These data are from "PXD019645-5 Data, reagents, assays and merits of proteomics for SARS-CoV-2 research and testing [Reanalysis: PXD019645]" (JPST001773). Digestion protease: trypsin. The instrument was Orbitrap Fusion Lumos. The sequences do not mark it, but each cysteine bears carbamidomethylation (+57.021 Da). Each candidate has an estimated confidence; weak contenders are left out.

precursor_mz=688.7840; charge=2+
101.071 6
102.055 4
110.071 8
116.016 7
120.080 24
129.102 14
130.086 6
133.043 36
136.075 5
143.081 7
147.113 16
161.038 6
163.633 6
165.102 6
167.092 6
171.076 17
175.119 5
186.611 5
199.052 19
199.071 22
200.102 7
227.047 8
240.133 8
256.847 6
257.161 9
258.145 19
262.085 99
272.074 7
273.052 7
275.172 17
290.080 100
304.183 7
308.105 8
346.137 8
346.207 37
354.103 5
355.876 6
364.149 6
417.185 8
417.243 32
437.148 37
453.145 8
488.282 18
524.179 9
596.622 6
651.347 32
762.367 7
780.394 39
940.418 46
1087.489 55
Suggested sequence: CEFCEYAAAQK
Reliability: confident
Other possibilities: nothing close
Modified residues: only the fixed ones
Formula: C58H85N15O20S2
Calculated monoisotopic mass: 1375.5537 Da
Residues whose order the peaks leave open: C1-E2
What each peak is: [(290.080, "b2"), (262.085, "a2"), (1087.489, "y9"), (940.418, "y8"), (780.394, "y7"), (437.148, "b3"), (346.207, "y3"), (133.043, "a1"), (651.347, "y6"), (417.243, "y4"), (120.080, "Imm-F"), (258.145, "y2-NH3"), (488.282, "y5"), (275.172, "y2"), (147.113, "y1"), (129.102, "y1-H2O"), (524.179, "CEYA internal"), (257.161, "y2-H2O"), (453.145, "CEY internal"), (308.105, "FC internal"), (346.137, "EYA-H2O internal"), (272.074, "b2-H2O"), (200.102, "AQ internal"), (143.081, "AA internal"), (762.367, "y7-H2O"), (101.071, "Imm-Q"), (130.086, "y1-NH3"), (364.149, "EYA internal"), (136.075, "Imm-Y"), (102.055, "Imm-E")]